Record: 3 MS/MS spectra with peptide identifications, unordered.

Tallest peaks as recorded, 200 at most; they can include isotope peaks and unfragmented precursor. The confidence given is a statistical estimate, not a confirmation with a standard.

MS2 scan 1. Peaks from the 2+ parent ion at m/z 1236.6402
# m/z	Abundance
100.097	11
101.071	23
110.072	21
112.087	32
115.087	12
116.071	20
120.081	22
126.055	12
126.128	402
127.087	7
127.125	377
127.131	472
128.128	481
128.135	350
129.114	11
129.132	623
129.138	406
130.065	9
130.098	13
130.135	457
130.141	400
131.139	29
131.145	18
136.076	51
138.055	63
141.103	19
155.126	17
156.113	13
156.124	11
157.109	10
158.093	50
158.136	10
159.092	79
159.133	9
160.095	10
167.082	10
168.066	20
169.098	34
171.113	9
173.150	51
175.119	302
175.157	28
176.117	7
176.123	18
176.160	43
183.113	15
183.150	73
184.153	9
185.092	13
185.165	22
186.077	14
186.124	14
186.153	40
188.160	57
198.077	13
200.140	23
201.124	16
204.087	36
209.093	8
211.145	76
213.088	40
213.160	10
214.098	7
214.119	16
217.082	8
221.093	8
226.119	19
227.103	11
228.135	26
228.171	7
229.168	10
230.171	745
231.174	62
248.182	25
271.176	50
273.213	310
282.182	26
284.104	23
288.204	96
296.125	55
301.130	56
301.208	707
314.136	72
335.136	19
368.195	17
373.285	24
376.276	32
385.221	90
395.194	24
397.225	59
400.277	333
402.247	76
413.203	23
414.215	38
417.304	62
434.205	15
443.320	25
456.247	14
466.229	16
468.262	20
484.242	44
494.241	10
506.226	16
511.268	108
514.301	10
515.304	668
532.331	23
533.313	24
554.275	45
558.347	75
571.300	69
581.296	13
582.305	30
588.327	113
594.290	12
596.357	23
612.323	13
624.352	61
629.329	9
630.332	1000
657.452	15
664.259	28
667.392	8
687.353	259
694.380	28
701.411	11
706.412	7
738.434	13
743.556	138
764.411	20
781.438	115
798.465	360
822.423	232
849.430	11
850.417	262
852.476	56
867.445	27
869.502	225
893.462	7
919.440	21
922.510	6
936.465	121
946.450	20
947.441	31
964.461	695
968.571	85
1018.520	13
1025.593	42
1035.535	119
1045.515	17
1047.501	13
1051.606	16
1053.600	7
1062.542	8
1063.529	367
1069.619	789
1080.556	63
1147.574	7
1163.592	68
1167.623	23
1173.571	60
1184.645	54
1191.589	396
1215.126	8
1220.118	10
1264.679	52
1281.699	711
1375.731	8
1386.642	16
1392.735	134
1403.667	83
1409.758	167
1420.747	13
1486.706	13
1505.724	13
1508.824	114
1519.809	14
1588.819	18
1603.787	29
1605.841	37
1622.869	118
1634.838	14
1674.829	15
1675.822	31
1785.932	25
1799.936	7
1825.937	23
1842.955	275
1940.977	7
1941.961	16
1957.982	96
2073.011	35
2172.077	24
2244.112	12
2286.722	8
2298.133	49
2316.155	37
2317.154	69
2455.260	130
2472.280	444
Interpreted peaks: 101.07 is imm. Q, 112.09 is imm. R-NH3, 126.13 is reporter, 127.13 is reporter, 127.13 is reporter, 128.13 is reporter, 128.14 is reporter, 129.11 is imm. R, 129.13 is reporter, 129.14 is reporter, 130.14 is reporter, 130.14 is reporter, 131.14 is reporter, 131.15 is reporter, 136.08 is imm. Y, 141.10 is internal-AP-CO, 157.11 is y1-H2O, 158.09 is y1-NH3, 159.09 is imm. W, 160.10 is imm. W iso1, 169.10 is internal-AP, 171.11 is internal-VA, 175.12 is y1, 176.12 is y1 iso1, 183.11 is internal-TV-H2O, 183.15 is internal-PI-CO, 184.15 is internal-PI-CO iso1, 185.09 is internal-PD-CO, 186.12 is internal-NV-CO, 200.14 is internal-VQ-CO, 201.12 is internal-TV, 211.15 is internal-PI, 213.09 is internal-PD, 214.12 is internal-NV, 217.08 is internal-DT, 221.09 is internal-GY, 226.12 is internal-QP, 228.14 is internal-VQ, 230.17 is cleaved tag, 231.17 is cleaved tag iso1, 271.18 is y2-NH3, 273.21 is a1, 282.18 is internal-API, 288.20 is y2, 296.13 is internal-PDT-H2O, 301.13 is internal-WN, 301.21 is b1, 314.14 is internal-PDT, 335.14 is internal-GYN, 385.22 is y3-NH3, 397.23 is internal-PIW, 400.28 is b2, 402.25 is y3, 413.20 is internal-PDTV, 414.22 is internal-IWN, 434.21 is internal-GYNV, 468.26 is internal-APIW, 484.24 is internal-PDTVA, 511.27 is internal-PIWN, 515.30 is b3, 571.30 is y4-NH3, 581.30 is internal-PDTVAP, 588.33 is y4, 612.32 is b4-H2O, 624.35 is internal-PIWNL, 630.33 is b4, 687.35 is b5, 701.41 is y5, 781.44 is y6-NH3, 798.47 is y6, 822.42 is a6, 850.42 is b6, 852.48 is y7-NH3, 869.50 is y7, 893.46 is y15^2, 936.47 is a7, 946.45 is b7-H2O, 947.44 is b7-NH3, 964.46 is b7, 968.57 is y8, 1035.54 is a8, 1045.52 is b8-H2O, 1051.61 is y9-H2O, 1063.53 is b8, 1069.62 is y9, 1163.59 is a9, 1167.62 is y10-NH3, 1173.57 is b9-H2O, 1184.65 is y10, 1191.59 is b9, 1264.68 is y11-NH3, 1281.70 is y11, 1386.64 is b11-NH3, 1392.74 is y12-NH3, 1403.67 is b11, 1409.76 is y12, 1486.71 is b12-H2O, 1508.82 is y13, 1603.79 is b13, 1605.84 is y14-NH3, 1622.87 is y14, 1674.83 is b14, 1785.93 is y15, 1825.94 is y16-NH3, 1842.96 is y16, 1957.98 is y17, 2073.01 is y18, 2172.08 is y19, 2472.28 is parent
ID: [+229.1629]-AVDDGYNVQPDTVAPIWNLR
Conf.: 0.99
Formula: C108[13C]4H171N28[15N]O34 | Mass error: +0.4 ppm

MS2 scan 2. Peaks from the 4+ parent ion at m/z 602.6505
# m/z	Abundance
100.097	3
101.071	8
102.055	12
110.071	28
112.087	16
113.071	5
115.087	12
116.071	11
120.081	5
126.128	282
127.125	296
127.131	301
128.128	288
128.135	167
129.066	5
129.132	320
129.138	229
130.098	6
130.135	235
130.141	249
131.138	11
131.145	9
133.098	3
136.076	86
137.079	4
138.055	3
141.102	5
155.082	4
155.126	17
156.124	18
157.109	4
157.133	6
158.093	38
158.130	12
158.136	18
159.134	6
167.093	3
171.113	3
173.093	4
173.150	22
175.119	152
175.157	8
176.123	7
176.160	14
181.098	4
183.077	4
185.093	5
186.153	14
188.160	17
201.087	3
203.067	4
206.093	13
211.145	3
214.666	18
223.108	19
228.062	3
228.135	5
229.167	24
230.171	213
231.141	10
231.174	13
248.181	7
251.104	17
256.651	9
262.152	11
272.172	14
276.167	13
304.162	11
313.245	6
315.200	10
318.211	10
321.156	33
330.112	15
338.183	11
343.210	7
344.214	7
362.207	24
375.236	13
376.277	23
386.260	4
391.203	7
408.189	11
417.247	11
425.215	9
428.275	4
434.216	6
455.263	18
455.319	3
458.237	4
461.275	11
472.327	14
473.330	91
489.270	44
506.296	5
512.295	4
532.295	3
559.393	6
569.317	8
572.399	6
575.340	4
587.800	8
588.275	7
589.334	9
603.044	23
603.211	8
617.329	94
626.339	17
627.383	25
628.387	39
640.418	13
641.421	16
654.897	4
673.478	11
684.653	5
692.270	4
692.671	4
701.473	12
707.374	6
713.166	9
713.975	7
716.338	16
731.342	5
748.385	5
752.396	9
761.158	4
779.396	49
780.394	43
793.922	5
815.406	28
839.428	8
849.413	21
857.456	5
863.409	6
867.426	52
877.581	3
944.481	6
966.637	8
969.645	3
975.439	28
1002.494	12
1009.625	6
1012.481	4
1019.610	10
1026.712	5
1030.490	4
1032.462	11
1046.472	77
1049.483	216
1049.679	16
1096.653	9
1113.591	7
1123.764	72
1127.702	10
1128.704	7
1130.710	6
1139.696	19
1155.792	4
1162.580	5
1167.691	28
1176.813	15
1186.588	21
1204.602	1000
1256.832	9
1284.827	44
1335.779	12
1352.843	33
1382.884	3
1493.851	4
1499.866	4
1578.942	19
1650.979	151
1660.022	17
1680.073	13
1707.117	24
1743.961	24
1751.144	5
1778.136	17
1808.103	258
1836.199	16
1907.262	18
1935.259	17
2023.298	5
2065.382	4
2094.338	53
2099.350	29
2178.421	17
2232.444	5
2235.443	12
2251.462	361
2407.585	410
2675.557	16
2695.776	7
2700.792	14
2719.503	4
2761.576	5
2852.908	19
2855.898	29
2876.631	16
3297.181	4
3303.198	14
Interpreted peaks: 102.06 is imm. E, 126.13 is reporter, 127.13 is reporter, 127.13 is reporter, 128.13 is reporter, 128.14 is reporter, 129.13 is reporter, 129.14 is reporter, 130.14 is reporter, 130.14 is reporter, 131.14 is reporter, 131.15 is reporter, 230.17 is cleaved tag, 231.17 is cleaved tag iso1, 344.21 is b1, 376.28 is y1, 455.32 is y2-H2O, 473.33 is y2, 572.40 is y3, 673.48 is a2, 701.47 is b2, 1026.71 is y5, 1123.76 is y6, 1155.79 is b4, 1256.83 is a5, 1284.83 is b5, 1707.12 is y9, 1836.20 is b8, 1907.26 is a9, 1935.26 is b9, 2407.59 is parent
ID: [+229.1629]-NK[+229.1629]PK[+229.1629]EPPK[+229.1629]VPK[+229.1629]
Conf.: 0.90
Formula: C98[13C]20H200N21[15N]5O25 | Mass error: +1.2 ppm

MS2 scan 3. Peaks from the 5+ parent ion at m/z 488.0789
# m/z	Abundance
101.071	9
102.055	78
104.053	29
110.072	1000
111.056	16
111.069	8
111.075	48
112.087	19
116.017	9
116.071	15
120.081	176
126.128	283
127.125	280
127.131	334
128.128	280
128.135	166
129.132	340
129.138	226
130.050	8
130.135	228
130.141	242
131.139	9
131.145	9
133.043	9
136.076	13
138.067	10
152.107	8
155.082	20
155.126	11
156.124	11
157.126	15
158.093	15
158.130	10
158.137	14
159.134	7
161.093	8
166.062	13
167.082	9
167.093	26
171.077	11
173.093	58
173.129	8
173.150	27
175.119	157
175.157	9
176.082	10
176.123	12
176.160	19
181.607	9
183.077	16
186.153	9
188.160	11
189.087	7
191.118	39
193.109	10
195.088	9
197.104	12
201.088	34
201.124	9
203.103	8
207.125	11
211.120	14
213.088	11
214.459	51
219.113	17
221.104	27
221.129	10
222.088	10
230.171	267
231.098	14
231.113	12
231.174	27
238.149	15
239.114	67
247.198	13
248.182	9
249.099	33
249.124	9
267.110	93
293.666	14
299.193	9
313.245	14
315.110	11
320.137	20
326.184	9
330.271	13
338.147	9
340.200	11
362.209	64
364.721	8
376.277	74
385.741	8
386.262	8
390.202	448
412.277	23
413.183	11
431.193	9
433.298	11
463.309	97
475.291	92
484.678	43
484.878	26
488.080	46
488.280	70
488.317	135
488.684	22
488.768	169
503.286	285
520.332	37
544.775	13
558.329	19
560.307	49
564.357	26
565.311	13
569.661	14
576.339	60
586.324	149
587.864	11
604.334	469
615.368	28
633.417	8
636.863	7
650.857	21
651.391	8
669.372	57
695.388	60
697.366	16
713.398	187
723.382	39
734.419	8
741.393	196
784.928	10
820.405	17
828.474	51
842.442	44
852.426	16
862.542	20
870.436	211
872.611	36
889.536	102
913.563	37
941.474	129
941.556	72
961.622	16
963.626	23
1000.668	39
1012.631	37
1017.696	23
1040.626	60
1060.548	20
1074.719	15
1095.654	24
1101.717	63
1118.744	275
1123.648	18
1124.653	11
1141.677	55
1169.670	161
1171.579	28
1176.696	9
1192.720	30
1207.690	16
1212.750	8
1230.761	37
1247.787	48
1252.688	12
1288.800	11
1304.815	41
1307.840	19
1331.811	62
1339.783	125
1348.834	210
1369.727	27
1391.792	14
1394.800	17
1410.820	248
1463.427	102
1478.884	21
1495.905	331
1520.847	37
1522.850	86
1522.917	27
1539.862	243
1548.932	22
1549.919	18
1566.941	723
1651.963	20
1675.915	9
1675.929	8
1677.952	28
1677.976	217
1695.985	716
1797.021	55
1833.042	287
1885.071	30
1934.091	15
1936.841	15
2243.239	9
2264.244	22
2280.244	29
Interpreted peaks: 101.07 is imm. Q, 102.06 is imm. E, 110.07 is imm. H, 111.08 is imm. H iso1, 112.09 is imm. R-NH3, 120.08 is imm. F, 126.13 is reporter, 127.13 is reporter, 127.13 is reporter, 128.13 is reporter, 128.14 is reporter, 129.13 is reporter, 129.14 is reporter, 130.14 is reporter, 130.14 is reporter, 131.14 is reporter, 131.15 is reporter, 133.04 is imm. C(cam), 158.09 is y1-NH3, 173.09 is internal-EA-CO, 175.12 is y1, 176.12 is y1 iso1, 183.08 is internal-EA-H2O, 191.12 is internal-AF-CO, 201.09 is internal-EA, 203.10 is internal-TE-CO, 211.12 is internal-TH-CO, 213.09 is internal-TE-H2O, 219.11 is internal-AF, 221.10 is internal-TH-H2O, 221.13 is internal-FT-CO, 230.17 is cleaved tag, 231.10 is internal-TE, 231.11 is internal-FT-H2O, 231.17 is cleaved tag iso1, 239.11 is internal-TH, 249.10 is internal-HE-H2O, 249.12 is internal-FT, 267.11 is internal-HE, 320.14 is internal-HEA-H2O, 338.15 is internal-HEA, 362.21 is a1, 390.20 is b1, 475.29 is a2, 484.68 is parent-NH3^5, 484.88 is parent-NH3^5 iso1, 488.08 is parent^5, 488.28 is parent^5 iso1, 503.29 is b2, 544.78 is b7^2, 576.34 is a3, 586.32 is b3-H2O, 604.33 is b3, 713.40 is a4, 723.38 is b4-H2O, 741.39 is b4, 842.44 is a5, 852.43 is b5-H2O, 870.44 is b5, 872.61 is y3-NH3, 941.47 is b6, 1000.67 is y4-NH3, 1017.70 is y4, 1101.72 is y5-NH3, 1118.74 is y5, 1171.58 is b8-H2O, 1230.76 is y6-NH3, 1247.79 is y6, 1331.81 is y7-NH3, 1348.83 is y7, 1478.88 is y8-NH3, 1495.91 is y8, 1548.93 is y9-H2O, 1566.94 is y9, 1677.98 is y10-H2O, 1695.99 is y10, 1833.04 is y11, 1934.09 is y12
ID: [+229.1629]-C[+57.0215]LTHEAFTETQK[+229.1629]K[+229.1629]R
Conf.: 0.99
Formula: C98[13C]12H181N26[15N]3O30S | Mass error: +0.7 ppm

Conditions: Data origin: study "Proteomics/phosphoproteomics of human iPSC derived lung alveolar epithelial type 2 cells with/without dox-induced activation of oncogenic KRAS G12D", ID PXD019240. The material is from Homo sapiens. Digestion of the proteins employed trypsin. Measured on Q Exactive HF-X. Fragments with a clear isotope pattern were recalculated as singly charged ions.